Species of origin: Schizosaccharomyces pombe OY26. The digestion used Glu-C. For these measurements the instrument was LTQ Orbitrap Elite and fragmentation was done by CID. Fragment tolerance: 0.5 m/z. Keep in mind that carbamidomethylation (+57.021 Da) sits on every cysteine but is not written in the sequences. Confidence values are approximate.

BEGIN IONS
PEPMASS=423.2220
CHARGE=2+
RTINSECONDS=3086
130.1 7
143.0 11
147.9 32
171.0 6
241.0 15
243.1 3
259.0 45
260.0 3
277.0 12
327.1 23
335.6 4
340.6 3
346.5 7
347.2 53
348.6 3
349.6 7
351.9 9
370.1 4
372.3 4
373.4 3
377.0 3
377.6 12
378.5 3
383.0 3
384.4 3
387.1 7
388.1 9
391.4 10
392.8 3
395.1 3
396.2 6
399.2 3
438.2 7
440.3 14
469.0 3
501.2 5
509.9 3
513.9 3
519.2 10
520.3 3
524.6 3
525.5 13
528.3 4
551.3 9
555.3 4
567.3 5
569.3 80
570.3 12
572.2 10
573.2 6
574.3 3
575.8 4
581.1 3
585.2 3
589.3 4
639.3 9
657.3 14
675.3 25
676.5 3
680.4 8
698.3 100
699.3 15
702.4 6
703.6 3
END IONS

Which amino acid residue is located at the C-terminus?
Glutamate, written E.

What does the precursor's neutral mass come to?
Applying (m/z − 1.00728) × 2 yields 844.429 Da.

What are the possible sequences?
GIRLEEE (prob. 0.99)

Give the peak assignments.
a2	143.0
y1	147.9
b2	171.0
y2-H2O	259.0
y2	277.0
b3	327.1
y3-H2O	388.1
b4	440.3
y4-H2O	501.2
y4	519.2
y4 isotope	520.3
b5-H2O	551.3
b5	569.3
b5 isotope	570.3
y5-H2O	657.3
y5	675.3
b6-H2O	680.4
b6	698.3
b6 isotope	699.3

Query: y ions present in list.
y1, y2, y4 and y5.

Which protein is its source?
Saccharopine dehydrogenase [NADP(+), L-glutamate-forming] (lys9, O59711), residues 439 to 445.

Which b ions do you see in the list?
b2, b3, b4, b5 and b6.

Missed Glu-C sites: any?
Yes, 2; the enzyme did not cut after E5 and E6.